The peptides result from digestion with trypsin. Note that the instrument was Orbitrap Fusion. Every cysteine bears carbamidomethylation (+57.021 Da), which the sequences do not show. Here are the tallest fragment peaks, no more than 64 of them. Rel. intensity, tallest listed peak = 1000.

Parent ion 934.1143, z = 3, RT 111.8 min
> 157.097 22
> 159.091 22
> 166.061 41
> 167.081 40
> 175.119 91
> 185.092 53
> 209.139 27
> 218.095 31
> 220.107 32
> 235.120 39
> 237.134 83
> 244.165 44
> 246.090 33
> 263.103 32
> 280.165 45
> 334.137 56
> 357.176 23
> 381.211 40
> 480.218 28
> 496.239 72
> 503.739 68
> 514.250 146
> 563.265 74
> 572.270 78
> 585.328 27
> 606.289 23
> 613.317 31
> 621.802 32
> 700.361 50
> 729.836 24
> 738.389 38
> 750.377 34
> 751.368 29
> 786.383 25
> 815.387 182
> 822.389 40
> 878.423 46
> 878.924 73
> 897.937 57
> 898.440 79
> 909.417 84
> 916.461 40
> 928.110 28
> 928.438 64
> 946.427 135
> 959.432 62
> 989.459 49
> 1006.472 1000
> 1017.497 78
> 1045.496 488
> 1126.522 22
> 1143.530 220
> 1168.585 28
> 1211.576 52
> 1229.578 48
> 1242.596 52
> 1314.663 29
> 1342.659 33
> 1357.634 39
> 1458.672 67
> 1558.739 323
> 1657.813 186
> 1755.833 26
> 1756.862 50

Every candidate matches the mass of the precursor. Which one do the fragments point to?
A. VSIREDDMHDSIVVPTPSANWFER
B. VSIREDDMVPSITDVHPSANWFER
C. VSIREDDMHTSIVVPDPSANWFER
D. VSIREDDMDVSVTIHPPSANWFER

Choice B, VSIREDDMVPSITDVHPSANWFER. Number of matched b and y ions: 10 for A, 25 for B, 10 for C and 10 for D.

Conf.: secure
Peak identities: {"157.097": "int. PS-CO", "159.091": "imm(W)", "167.081": "int. PS-H2O", "175.119": "y1", "185.092": "int. PS", "209.139": "int. VH-CO", "235.120": "int. HP", "237.134": "int. VH", "503.739": "y8^2", "514.250": "b9-H2O^2", "563.265": "b10-NH3^2", "572.270": "y9^2", "585.328": "b5", "606.289": "b11-H2O^2", "613.317": "int. PSITDV", "621.802": "y10^2", "700.361": "b6", "729.836": "y12^2", "786.383": "y13^2", "815.387": "b7", "822.389": "y6", "878.423": "y15^2", "878.924": "y15^2 13C", "897.937": "b16^2", "898.440": "b16^2 13C", "909.417": "y7", "928.110": "precursor-H2O^3", "928.438": "precursor-NH3^3", "946.427": "b8", "1006.472": "y8", "1017.497": "a9", "1045.496": "b9", "1143.530": "y9", "1211.576": "b11-H2O", "1229.578": "b11", "1242.596": "y10", "1314.663": "a12", "1342.659": "b12", "1357.634": "y11", "1458.672": "y12", "1558.739": "b14", "1657.813": "b15", "1755.833": "y15"}